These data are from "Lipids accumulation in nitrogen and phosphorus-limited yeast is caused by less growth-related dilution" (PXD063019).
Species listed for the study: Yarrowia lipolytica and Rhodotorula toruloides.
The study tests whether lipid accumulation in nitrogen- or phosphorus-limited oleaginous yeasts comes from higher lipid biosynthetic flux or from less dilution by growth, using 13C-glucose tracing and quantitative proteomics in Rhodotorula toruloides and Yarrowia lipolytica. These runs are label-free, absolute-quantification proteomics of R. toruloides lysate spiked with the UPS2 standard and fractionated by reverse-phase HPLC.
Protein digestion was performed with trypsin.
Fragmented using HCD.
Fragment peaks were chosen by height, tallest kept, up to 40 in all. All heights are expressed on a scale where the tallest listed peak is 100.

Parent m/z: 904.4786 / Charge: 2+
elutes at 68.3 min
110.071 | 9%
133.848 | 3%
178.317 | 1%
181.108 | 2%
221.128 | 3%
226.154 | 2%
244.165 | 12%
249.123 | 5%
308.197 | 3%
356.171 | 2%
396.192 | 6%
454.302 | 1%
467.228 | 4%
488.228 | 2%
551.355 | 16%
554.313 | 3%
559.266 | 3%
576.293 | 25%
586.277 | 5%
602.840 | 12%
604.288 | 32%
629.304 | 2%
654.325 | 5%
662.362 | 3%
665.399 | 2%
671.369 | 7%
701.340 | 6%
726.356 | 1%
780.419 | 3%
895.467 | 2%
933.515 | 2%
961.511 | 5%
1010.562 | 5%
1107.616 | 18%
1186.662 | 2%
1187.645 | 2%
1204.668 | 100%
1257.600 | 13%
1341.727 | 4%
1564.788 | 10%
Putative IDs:
1. TFFAHPPPFTNPPLPK (very strong)
PTMs: none; Chemical formula: C90H126N20O20; Monoisotopic mass: 1806.9457 Da; Mass error: -1.7 ppm; Matched intensity: 95%; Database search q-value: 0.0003; Precursor neutral mass: 1806.943 Da
Ion assignments:
- 1204.668: y11
- 604.288: b5
- 576.293: a5
- 1107.616: y10
- 551.355: y5
- 1257.600: b11
- 244.165: y2
- 602.840: y11^2
- 1564.788: b14
- 110.071: immonium H
- 671.369: y12^2
- 396.192: b3
- 701.340: b6
- 1010.562: y9
- 654.325: internal PPPFTN
- 586.277: b5-H2O
- 249.123: b2
- 1341.727: y12
- 467.228: b4
- 308.197: internal PPL
- 554.313: y10^2
- 221.128: a2
- 662.362: y12-H2O^2
- 780.419: y14^2
- 226.154: y2-H2O
- 356.171: internal FAH
- 895.467: precursor-H2O^2
- 1186.662: y11-H2O
- 1187.645: y11-NH3
- 665.399: y6
- 629.304: b11^2
- 726.356: b13^2
- 454.302: y4